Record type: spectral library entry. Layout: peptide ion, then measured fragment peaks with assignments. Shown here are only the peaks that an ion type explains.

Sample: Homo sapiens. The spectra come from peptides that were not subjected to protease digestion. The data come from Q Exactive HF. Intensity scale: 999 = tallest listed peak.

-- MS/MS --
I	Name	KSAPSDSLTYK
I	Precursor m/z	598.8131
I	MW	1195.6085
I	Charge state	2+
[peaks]
84.0816 | 990 "immonium K-NH3" / 86.0972 | 345 "immonium L/I" / 129.1025 | 999 "y1-H2O"
130.0864 | 135 "y1-NH3" / 136.0759 | 341 "immonium Y" / 147.1130 | 190 "y1"
310.1767 | 200 "y2" / 411.2271 | 67 "y3" / 455.7298 | 73 "y8(2+)"
590.3045 | 181 "precursor-NH3(2+)" / 611.3380 | 115 "y5" / 887.4552 | 69 "b9"
910.4526 | 875 "y8" / 981.4897 | 405 "y9" / 1068.5222 | 801 "y10"
Confidence: 99%

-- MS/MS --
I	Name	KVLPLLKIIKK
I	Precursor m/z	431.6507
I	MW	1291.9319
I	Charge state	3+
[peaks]
129.1025 | 999 "y1-H2O" / 130.0864 | 124 "y1-NH3" / 147.1127 | 171 "y1"
211.1443 | 217 "b2-NH3" / 275.2079 | 48 "y2" / 324.2286 | 69 "b3-NH3"
388.2923 | 53 "y3" / 501.3759 | 93 "y4" / 533.3936 | 65 "y9(2+)"
565.4089 | 55 "b10-NH3(2+)" / 629.4725 | 69 "y5" / 678.4904 | 81 "int. PLLKII"
952.6943 | 687 "y8"
Confidence: 99%